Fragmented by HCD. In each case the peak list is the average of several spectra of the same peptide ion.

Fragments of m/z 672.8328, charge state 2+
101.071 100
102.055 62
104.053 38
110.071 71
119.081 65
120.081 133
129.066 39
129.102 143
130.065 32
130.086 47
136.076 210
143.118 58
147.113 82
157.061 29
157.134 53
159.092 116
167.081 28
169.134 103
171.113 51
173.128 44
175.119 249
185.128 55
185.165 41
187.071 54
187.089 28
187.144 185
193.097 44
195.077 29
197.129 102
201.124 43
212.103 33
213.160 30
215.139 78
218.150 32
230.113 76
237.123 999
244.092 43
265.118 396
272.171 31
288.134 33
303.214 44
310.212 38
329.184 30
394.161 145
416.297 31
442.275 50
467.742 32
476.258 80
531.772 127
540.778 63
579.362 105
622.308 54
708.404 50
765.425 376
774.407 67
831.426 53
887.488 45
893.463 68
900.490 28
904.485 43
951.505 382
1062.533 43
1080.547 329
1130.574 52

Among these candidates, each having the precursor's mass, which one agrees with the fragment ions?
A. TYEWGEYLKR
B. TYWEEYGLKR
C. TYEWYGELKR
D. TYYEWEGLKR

(A)

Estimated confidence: 99%
Peak labels:
mz,ion
237.123,a_2
265.118,b_2
951.505,y_7
765.425,y_6
1080.547,y_8
175.119,y_1
136.076,imm Y
394.161,b_3
531.772,y_8-H2O++
159.092,imm W
579.362,y_4
476.258,y_7++
540.778,y_8++
102.055,imm E
622.308,y_9++
187.071,GE internal
708.404,y_5
303.214,y_2
1062.533,y_8-H2O
467.742,y_7-NH3++
416.297,y_3